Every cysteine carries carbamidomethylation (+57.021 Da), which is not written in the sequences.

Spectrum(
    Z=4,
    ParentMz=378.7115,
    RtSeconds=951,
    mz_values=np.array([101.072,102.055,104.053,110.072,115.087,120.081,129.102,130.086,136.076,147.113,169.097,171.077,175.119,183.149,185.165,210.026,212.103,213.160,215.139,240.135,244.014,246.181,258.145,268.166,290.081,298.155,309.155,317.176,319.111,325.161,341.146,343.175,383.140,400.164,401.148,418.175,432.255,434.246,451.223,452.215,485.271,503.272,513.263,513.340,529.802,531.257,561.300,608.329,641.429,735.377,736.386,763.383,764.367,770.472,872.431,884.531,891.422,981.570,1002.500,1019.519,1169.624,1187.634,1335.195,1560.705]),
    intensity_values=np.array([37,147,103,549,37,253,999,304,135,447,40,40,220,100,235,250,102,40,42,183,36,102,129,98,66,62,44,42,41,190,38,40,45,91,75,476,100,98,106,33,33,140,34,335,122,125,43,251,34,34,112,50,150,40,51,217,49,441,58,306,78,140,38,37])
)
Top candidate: KECLPNEKPAVVK - almost certain, 99%
Error: -0.6 ppm | Share of listed intensity explained: 46% | Observed mass: 1510.817 Da
Explained peaks:
102.055  Imm-E
129.102  y1-18
130.086  y1-17
147.113  y1
240.135  b2-18
246.181  y2
258.145  b2
268.166  int PAV
341.146  int PNE
400.164  b3-18
401.148  b3-17
418.175  b3
434.246  y8-17^2
513.340  y5
531.257  b4
641.429  y6
770.472  y7
981.570  y9

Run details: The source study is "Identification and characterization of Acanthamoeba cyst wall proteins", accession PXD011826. Sample: Acanthamoeba castellanii str. Neff. Cysts bead-beaten, cyst walls purified on Percoll gradient and membrane filtration, reduced, alkylated, trypsin or chymotrypsin digestion; C18 nanoUPLC, 2-40% ACN gradient 40 or 90 min, Q Exactive or Q Exactive HF, data-dependent. Experimental condition: strain: Neff; material: purified mature cyst walls. Digestion was done with trypsin.